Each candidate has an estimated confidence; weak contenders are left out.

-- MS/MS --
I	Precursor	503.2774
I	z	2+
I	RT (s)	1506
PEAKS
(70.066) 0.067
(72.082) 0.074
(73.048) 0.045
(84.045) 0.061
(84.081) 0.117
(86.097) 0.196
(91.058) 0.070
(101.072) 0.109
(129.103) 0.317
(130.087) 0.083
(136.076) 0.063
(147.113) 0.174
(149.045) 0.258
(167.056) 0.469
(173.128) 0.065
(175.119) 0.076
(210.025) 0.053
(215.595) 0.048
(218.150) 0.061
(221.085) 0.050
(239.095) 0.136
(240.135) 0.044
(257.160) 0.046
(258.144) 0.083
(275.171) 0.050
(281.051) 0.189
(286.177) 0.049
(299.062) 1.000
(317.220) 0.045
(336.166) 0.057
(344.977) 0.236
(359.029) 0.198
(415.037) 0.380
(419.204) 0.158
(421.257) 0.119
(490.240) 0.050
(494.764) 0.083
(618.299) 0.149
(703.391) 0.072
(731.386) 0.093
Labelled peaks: y1 147.113, y2 275.171, b3 419.204, b4 490.240, b5 618.299, b6 731.386, y1-H2O 129.103, y1-NH3 130.087, y2-H2O 257.160, y2-NH3 258.144, a6 703.391, prec-NH3^2+ 494.764, imm Q-NH3 84.045, imm K-NH3 84.081, imm L/I 86.097, imm Q 101.072
Call: RFN(deam)AQLQK
Confidence: high, 98%
Also possible: none
Calculated monoisotopic mass: 1004.5403 Da | Matched intensity: 32% | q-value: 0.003 | Organism: Ectocarpus siliculosus | Measured neutral mass: 1004.540 Da | Residues the ladder does not order: R1-N3

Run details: Species: Ectocarpus siliculosus. Sample details: strain: Ec32; material: histones from isolated nuclei; extract: acid-extracted histones, SDS-PAGE gel band, protease digest. The peptides result from digestion with trypsin. Run on Q Exactive HF-X, fragmented with HCD.